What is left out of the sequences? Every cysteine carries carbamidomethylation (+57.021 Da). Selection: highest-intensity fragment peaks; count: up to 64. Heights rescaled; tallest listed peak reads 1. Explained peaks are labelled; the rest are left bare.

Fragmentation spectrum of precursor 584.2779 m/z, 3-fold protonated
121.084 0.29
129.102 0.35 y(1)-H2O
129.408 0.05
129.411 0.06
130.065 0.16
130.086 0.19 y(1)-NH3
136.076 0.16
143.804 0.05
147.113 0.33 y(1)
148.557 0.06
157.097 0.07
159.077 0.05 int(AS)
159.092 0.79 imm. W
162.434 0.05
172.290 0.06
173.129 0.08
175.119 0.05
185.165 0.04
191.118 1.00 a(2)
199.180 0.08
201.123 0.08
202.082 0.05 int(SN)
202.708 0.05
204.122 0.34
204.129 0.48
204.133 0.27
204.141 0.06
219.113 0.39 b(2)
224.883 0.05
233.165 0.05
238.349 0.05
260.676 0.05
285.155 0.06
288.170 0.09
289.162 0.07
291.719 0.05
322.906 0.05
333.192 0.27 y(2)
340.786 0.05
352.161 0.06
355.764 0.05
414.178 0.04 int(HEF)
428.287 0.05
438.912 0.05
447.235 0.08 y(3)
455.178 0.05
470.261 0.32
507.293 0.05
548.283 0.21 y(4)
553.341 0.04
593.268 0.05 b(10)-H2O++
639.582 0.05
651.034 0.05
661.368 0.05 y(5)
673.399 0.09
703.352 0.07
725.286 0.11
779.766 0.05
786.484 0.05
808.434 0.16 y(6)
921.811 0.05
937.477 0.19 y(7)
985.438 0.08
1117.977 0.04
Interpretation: FASNQEHEFITNWK (confidence 99%)
Chemical formula: C80H111N21O24 | Precursor mass error: +0.4 ppm | Intensity explained: 49% | Bond coverage: 8 of 13 | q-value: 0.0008 | Neutral mass: 1749.812 Da

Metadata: Digested with trypsin. Note that the instrument was Q Exactive.